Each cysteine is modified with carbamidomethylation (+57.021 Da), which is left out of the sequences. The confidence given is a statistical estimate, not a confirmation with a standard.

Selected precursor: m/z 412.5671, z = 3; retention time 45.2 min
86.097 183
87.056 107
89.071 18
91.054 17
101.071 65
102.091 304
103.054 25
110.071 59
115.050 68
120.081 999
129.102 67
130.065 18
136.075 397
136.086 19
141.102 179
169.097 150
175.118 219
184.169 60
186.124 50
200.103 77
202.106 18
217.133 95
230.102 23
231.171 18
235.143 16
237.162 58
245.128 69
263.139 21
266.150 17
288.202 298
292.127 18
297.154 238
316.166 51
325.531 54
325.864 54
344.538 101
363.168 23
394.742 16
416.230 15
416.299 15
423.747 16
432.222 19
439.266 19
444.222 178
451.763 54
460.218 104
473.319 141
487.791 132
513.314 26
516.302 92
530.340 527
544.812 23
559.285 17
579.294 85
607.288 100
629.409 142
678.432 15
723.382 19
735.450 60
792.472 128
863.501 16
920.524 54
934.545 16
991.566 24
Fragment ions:
86.10: Imm-L/I
101.07: Imm-Q
120.08: Imm-F
136.08: Imm-Y
141.10: int PA-CO
169.10: int PA
175.12: y1
200.10: int AQ
217.13: a2
235.14: int YV-CO
245.13: b2
263.14: int YV
288.20: y2
292.13: int QY
297.15: int PAQ
316.17: b3
363.17: int AQY
416.23: a4
444.22: b4
460.22: int PAQY
513.31: y3-NH3
530.34: y3
544.81: y8(2+)
559.29: int PAQYV
579.29: a5
607.29: b5
629.41: y4
792.47: y5
920.52: y6
991.57: y7
Peptide: FPAQYVK[+114.0429]LR 99%
Modified residues: a diglycine remnant of ubiquitin on K7
Elemental formula: C58H90N16O14
Cleavages seen: 8 of 8
Order not shown by the fragments: none

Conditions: Sample: Mus musculus. Sample conditions: material: macrophages; treatment: vehicle (PBS); extract: K-ε-GG ubiquitin remnant peptide enrichment. Digestion of the proteins employed trypsin. Measured on Q Exactive (HCD).